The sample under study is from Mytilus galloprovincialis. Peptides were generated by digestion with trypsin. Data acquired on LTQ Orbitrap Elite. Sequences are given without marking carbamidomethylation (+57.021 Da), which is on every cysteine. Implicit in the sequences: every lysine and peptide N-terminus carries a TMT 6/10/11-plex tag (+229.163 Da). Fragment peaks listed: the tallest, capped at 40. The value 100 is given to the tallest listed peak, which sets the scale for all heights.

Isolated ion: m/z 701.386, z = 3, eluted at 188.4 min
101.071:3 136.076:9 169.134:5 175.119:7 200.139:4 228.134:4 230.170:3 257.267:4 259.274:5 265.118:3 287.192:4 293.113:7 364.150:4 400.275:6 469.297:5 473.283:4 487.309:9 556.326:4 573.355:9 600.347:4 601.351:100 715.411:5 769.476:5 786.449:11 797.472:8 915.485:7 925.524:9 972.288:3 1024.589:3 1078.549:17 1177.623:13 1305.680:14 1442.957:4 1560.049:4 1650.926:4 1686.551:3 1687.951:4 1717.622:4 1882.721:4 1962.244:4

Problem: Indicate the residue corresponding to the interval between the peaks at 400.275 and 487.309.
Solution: Subtraction gives 87.034, which matches the residue mass of serine (S) (87.032).

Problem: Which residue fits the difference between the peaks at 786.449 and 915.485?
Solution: The difference is 129.036, which corresponds to glutamate (E), residue mass 129.043.

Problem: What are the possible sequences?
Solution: GISNPVQVYEAIENLAR
Assignment confidence: 99%

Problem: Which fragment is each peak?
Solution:
101.07,imm(Q)
136.08,imm(Y)
175.12,y1
200.14,VQ-CO internal
228.13,VQ internal
230.17,cleaved tag
265.12,YE-CO internal
287.19,b1
293.11,YE internal
364.15,YEA internal
400.28,b2
469.30,b3-H2O
473.28,y4
487.31,b3
573.36,a4
601.35,b4
715.41,y6
769.48,a6
786.45,y7
797.47,b6
915.49,y8
925.52,b7
1024.59,b8
1078.55,y9
1177.62,y10
1305.68,y11

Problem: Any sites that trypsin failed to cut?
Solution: Zero.

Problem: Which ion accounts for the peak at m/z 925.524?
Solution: m/z 925.524 is identified as b7, representing the first 7 residues (GISNPVQ), charge 1+.

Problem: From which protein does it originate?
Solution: Alkylglycerone-phosphate synthase (MGAL_10B028680, A0A8B6D7H3), residues 547 to 563.

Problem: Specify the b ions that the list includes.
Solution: b1, b2, b3, b4, b6, b7 and b8.